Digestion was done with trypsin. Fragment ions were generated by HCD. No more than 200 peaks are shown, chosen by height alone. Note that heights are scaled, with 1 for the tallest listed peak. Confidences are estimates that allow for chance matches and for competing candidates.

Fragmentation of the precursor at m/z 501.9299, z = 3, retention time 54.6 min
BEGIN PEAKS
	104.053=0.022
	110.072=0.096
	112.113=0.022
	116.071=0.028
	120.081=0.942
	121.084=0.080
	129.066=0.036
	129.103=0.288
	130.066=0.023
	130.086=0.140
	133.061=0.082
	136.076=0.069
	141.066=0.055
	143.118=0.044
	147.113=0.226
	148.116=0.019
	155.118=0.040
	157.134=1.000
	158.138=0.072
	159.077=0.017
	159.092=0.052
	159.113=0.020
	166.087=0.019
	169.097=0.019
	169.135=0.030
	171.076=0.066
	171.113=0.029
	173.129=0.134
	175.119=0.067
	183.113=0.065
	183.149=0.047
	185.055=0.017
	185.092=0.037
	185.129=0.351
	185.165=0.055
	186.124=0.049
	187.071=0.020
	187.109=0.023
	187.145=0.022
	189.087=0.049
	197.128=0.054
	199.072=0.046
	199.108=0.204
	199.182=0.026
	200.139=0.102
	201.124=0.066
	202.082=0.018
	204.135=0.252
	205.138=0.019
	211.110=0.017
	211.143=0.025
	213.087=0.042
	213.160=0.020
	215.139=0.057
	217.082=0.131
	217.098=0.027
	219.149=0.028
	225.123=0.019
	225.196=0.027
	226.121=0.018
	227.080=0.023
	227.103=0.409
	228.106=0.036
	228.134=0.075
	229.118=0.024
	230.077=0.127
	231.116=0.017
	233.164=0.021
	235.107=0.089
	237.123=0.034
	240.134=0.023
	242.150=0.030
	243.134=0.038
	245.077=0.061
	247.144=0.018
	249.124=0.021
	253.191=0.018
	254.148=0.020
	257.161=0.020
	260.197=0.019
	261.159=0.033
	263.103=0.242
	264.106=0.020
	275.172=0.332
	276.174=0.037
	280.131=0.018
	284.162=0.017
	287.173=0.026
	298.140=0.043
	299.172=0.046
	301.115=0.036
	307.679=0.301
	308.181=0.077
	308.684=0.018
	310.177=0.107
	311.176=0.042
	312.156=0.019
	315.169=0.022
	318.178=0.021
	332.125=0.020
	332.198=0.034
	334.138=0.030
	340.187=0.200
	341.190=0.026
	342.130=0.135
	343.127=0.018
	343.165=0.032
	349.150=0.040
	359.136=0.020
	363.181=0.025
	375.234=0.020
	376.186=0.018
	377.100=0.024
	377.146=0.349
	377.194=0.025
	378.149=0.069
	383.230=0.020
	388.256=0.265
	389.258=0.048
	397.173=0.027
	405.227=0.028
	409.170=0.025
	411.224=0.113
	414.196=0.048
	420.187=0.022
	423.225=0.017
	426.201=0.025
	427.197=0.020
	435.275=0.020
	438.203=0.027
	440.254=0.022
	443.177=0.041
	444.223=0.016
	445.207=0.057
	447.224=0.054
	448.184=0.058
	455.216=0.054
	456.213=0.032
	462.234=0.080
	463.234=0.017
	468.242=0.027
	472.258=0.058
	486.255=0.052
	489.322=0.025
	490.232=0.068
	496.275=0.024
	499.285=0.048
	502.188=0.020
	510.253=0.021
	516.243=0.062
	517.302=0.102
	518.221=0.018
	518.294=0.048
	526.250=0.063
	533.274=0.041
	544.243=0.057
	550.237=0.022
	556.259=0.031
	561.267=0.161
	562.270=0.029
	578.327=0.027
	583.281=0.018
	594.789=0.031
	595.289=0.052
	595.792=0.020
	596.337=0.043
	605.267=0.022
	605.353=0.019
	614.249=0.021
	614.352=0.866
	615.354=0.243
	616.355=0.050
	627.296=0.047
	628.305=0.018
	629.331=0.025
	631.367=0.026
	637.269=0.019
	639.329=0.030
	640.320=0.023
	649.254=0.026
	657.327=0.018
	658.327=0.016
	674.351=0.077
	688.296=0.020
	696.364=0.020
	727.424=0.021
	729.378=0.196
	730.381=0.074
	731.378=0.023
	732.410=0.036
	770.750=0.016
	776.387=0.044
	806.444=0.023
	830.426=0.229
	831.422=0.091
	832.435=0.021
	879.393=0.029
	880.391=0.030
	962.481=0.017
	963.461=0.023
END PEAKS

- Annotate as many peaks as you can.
  147.113 y1 +K | 204.135 y2 +G | 275.172 y3 +A | 388.256 y4 +L | 517.302 y5 +E | 614.352 y6 +P | 307.679 y6(2+) | 729.378 y7 +D | 830.426 y8 +T | 472.258 y9(2+) +I | 185.129 b2 +AI | 332.198 b3 +F | 447.224 b4 +D | 561.267 b5 +N | 674.351 b6 +I | 129.103 y1-H2O | 130.086 y1-NH3 | 186.124 y2-H2O | 187.109 y2-NH3 | 257.161 y3-H2O | 499.285 y5-H2O | 596.337 y6-H2O | 544.243 b5-NH3 | 657.327 b6-NH3 | 157.134 a2 | 533.274 a5 | 129.066 internal AG | 185.092 internal DP-CO | 187.145 internal IT-CO | 189.087 internal TD-CO | 197.128 internal IT-H2O | 199.072 internal TD-H2O | 199.108 internal PE-CO | 200.139 internal NI-CO | 202.082 internal DN-CO | 213.087 internal DP | 215.139 internal IT | 217.082 internal TD | 225.123 internal EL-H2O | 227.103 internal PE | 228.134 internal NI | 230.077 internal DN | 233.164 internal IF-CO | 235.107 internal FD-CO | 242.150 internal LAG | 243.134 internal EL | 261.159 internal IF | 263.103 internal FD | 340.187 internal PEL | 342.130 internal DPE | 343.165 internal DNI | 376.186 internal IFD | 377.146 internal FDN | 411.224 internal PELA | 443.177 internal TDPE | 455.216 internal DPEL | 468.242 internal PELAG | 490.232 internal IFDN | 120.081 F immonium | 121.084 F immonium isotope | 148.116 y1 isotope | 158.138 a2 isotope | 205.138 y2 isotope | 228.106 internal PE isotope | 264.106 internal FD isotope | 276.174 y3 isotope | 308.181 y6(2+) isotope | 308.684 y6(2+) 2nd isotope | 341.190 internal PEL isotope | 378.149 internal FDN isotope | 389.258 y4 isotope | 562.270 b5 isotope | 615.354 y6 isotope | 616.355 y6 2nd isotope | 730.381 y7 isotope | 731.378 y7 2nd isotope

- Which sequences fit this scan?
  AIFDNITDPELAGK
Reliability: firm, 99%

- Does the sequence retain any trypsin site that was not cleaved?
  There are none.

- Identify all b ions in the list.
  b2, b3, b4, b5 and b6.